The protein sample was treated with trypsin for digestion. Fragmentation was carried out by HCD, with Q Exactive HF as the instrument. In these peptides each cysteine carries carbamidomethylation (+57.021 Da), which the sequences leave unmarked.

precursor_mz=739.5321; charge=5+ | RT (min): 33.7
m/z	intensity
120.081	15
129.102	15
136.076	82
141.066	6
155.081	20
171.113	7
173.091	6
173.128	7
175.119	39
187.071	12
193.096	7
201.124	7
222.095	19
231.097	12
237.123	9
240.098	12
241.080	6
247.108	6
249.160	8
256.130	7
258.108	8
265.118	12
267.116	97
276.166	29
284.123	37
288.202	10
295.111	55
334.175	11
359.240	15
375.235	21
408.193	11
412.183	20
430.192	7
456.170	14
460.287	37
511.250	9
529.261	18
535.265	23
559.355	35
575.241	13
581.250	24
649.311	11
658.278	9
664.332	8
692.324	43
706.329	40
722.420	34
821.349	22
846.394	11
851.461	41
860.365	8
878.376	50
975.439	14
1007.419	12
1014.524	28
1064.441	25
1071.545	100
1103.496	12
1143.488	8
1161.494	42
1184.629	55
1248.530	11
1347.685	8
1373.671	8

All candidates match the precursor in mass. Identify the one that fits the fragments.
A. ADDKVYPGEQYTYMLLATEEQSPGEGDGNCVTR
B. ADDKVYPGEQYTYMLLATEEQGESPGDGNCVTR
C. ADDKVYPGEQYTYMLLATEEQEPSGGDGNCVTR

A

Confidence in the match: 0.99
Ion assignments: 136.076 [immonium Y]; 155.081 [int. PG]; 173.091 [int. AT]; 173.128 [int. VT-CO]; 175.119 [y(1)]; 187.071 [b(2)]; 201.124 [int. VT]; 231.097 [int. TE]; 237.123 [int. YT-CO]; 240.098 [int. EQ-H2O]; 247.108 [int. YT-H2O]; 256.130 [b(5)-H2O(2+)]; 258.108 [int. EQ]; 265.118 [int. YT]; 276.166 [y(2)]; 284.123 [int. PGE]; 375.235 [y(3)]; 412.183 [b(4)-H2O]; 430.192 [b(4)]; 456.170 [int. PGEGD]; 511.250 [b(5)-H2O]; 529.261 [b(5)]; 535.265 [y(4)]; 581.250 [y(11)(2+)]; 649.311 [y(5)]; 664.332 [a(6)]; 692.324 [b(6)]; 706.329 [y(6)]; 821.349 [y(7)]; 846.394 [b(8)]; 860.365 [y(8)-H2O]; 878.376 [y(8)]; 975.439 [b(9)]; 1007.419 [y(9)]; 1064.441 [y(10)]; 1103.496 [b(10)]; 1143.488 [y(11)-H2O]; 1161.494 [y(11)]; 1248.530 [y(12)]
Probable second peptide in the scan: MYLGYEYVTAIR/2 at m/z 739.87, with 288.202 [y(2)]; 295.111 [b(2)]; 359.240 [y(3)]; 408.193 [b(3)]; 460.287 [y(4)]; 559.355 [y(5)]; 722.420 [y(6)]; 851.461 [y(7)]; 1014.524 [y(8)]; 1071.545 [y(9)]; 1184.629 [y(10)]; 1347.685 [y(11)]